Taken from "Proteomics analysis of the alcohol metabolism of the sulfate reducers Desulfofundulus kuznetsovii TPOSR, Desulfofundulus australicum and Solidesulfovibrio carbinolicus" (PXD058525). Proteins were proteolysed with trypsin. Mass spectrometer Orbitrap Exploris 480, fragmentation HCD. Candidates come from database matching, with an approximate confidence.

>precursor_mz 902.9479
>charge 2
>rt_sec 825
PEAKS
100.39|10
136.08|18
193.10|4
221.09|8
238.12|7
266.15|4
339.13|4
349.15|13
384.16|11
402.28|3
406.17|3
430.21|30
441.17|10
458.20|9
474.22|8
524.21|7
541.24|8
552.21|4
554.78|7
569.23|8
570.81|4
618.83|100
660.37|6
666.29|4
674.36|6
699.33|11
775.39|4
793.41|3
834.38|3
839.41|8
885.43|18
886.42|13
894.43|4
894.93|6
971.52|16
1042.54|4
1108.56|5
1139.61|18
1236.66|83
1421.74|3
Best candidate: GYYGQPPAPVDEEVRK, confident
Modifications: none | Error: +1.2 ppm | Bond coverage: 10 of 15 | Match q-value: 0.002 | Order not shown by the fragments: G1-Y2, P9-V10, V14-K16
Interpreted peaks:
136.08	Imm-Y
193.10	a2
221.09	b2
266.15	internal PPA
349.15	internal YGQ
384.16	b3
402.28	y3
441.17	b4
541.24	a5
552.21	b5-17
569.23	b5
618.83	y11(2+)
660.37	y5
666.29	b6
775.39	y6
834.38	b8
894.43	prec-17(2+)
894.93	prec-17(2+)+i
971.52	y8
1042.54	y9
1139.61	y10
1236.66	y11
1421.74	y13